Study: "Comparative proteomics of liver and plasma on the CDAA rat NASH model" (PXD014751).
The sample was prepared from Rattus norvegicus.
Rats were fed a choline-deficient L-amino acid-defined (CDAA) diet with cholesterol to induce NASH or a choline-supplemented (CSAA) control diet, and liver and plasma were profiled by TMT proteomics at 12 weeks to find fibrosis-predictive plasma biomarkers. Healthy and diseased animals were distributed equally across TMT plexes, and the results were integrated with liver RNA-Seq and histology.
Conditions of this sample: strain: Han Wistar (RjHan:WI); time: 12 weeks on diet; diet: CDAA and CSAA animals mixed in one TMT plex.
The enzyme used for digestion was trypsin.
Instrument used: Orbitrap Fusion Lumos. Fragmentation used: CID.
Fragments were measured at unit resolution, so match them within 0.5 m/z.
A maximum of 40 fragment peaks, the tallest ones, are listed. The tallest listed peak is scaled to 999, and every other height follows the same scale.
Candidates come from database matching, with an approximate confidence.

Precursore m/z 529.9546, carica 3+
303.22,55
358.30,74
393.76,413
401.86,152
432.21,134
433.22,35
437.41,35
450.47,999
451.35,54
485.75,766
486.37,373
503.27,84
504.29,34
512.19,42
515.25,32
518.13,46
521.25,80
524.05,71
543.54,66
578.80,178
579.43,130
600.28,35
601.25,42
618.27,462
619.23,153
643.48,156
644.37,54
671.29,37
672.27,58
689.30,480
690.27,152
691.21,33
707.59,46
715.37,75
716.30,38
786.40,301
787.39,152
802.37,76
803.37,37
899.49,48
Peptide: [TMT6plex]-ATLEAAIADAEQR, probability 99%
Mods: a TMT 6/10/11-plex tag on the N-terminus; Calculated monoisotopic mass: 1586.8467 Da; Precursor mass error: -3.0 ppm; Intensity explained: 83%; Bond coverage: 8 of 12; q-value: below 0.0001; Order taken from the database: A1-L3, E4-A5, Q12-R13
Peak identities:
ion	m/z
y2	303.22
b6^2+	393.76
y7^2+	401.86
y3	432.21
y3 isotope	433.22
y8^2+	437.41
b7^2+	450.47
b8^2+	485.75
y4	503.27
y4 isotope	504.29
b3	515.25
b10^2+	578.80
y5-H2O	600.28
y5-NH3	601.25
y5	618.27
y5 isotope	619.23
b11^2+	643.48
y6-H2O	671.29
y6-NH3	672.27
y6	689.30
y6 isotope	690.27
b5	715.37
b5 isotope	716.30
b6	786.40
b6 isotope	787.39
y7	802.37
y7 isotope	803.37
b7	899.49